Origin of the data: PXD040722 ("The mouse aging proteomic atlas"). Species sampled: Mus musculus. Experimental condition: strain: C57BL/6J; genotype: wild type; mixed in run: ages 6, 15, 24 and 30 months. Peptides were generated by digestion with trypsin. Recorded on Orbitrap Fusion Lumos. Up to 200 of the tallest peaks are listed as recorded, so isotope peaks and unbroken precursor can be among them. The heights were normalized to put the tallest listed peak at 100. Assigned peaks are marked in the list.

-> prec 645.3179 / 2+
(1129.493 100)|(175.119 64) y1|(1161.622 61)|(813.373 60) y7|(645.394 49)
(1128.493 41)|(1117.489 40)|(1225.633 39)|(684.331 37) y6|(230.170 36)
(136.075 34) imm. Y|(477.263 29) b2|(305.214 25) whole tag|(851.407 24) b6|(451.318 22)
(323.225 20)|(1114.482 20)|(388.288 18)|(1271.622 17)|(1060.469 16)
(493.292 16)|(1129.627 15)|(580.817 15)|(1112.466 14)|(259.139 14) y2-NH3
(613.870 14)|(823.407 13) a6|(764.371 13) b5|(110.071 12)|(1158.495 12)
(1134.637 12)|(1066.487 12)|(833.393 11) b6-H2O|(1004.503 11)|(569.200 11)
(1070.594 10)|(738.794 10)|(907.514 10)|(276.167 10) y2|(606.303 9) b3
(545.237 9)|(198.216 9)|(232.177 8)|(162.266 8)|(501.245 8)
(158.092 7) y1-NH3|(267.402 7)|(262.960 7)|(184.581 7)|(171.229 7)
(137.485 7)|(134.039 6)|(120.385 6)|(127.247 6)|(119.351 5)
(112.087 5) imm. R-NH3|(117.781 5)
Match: (+304.21)-GDEASSYTR
Confidence: very strong
PTMs: a TMTpro tag on the N-terminus; Chemical formula: C47[13C]7H85N13[15N]2O21; Monoisotopic mass: 1288.6220 Da; Precursor error: -0.6 ppm; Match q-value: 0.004; Source protein: Zinc finger CCCH domain-containing protein 11A (Zc3h11a, Q6NZF1); Order taken from the database: G1-D2, A4-S5